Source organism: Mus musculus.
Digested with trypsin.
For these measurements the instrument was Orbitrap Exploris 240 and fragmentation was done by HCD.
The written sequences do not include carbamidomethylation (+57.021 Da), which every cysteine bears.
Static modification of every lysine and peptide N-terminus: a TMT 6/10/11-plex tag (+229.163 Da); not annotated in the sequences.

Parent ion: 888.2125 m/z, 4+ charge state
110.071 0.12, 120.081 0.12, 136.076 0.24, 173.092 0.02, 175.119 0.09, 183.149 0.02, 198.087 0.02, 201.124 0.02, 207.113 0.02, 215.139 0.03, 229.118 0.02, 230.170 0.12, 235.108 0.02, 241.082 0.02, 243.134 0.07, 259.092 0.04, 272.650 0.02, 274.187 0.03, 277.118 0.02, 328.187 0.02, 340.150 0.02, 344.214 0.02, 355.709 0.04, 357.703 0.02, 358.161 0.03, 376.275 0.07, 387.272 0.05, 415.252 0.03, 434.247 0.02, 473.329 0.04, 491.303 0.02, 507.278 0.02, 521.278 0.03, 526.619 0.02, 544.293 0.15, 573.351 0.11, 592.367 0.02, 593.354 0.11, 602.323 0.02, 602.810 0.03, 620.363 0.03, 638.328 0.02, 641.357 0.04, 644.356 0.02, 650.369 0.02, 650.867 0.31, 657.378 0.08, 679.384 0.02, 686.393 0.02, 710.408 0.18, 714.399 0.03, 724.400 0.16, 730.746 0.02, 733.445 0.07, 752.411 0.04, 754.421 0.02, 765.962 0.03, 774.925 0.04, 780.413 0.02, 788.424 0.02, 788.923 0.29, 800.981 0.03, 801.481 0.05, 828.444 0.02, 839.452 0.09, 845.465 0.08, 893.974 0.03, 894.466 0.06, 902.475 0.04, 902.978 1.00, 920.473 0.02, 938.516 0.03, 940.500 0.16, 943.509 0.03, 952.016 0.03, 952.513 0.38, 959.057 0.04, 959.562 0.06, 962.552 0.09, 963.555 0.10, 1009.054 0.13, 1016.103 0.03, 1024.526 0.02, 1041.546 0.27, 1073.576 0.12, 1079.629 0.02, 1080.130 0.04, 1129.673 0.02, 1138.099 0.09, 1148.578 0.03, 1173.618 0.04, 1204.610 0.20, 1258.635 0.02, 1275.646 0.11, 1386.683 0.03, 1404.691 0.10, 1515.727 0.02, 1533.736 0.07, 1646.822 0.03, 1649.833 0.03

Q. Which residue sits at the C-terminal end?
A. Arginine (R).

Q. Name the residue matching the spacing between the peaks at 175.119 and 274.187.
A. Taking the difference yields 99.068, in agreement with valine (V), residue mass 99.068.

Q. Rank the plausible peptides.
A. NAEIGNKDFELDVLEEAYTTEHWLVR (confident, 99%)

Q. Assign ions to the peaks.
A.
902.978 → b12^2+
952.513 → b13^2+
650.867 → b8^2+
788.923 → b10^2+
1041.546 → y8
136.076 → imm. Y
1204.610 → y9
710.408 → y5
724.400 → b9^2+
940.500 → y7
544.293 → b3
1009.054 → b14^2+
110.071 → imm. H
1073.576 → b15^2+
230.170 → intact tag
120.081 → imm. F
573.351 → y4
1275.646 → y10
593.354 → b7^2+
1404.691 → y11
175.119 → y1
839.452 → y6
1138.099 → b16^2+
845.465 → b11^2+
657.378 → b4
243.134 → int(EI)
1533.736 → y12
894.466 → b12-NH3^2+
387.272 → y3
355.709 → y5^2+
259.092 → int(EE)
1173.618 → b17^2+
1646.822 → y13
943.509 → b13-H2O^2+
602.810 → y9^2+
415.252 → b2
521.278 → y8^2+
714.399 → b5
215.139 → int(EI-CO)
358.161 → int(ELD)
893.974 → b12-H2O^2+
1386.683 → y11-H2O
274.187 → y2
644.356 → int(GNKD)
207.113 → int(AY-CO)
780.413 → b10-NH3^2+
638.328 → y10^2+
235.108 → int(AY)
201.124 → int(LD-CO)
241.082 → int(EE-H2O)
828.444 → b6
1515.727 → y12-H2O
328.187 → int(LDV)
1024.526 → y8-NH3
344.214 → b1
229.118 → int(LD)
340.150 → int(ELD-H2O)
277.118 → int(FE)
Further peaks fit a co-eluting peptide: YNILPVADGKAPFALQVNTLPLNFDK, charge 4, m/z 887.26; its peaks: y1 376.275, y2 491.303, b2 507.278, b3 620.363, b4 733.445, y4 752.411, y6 962.552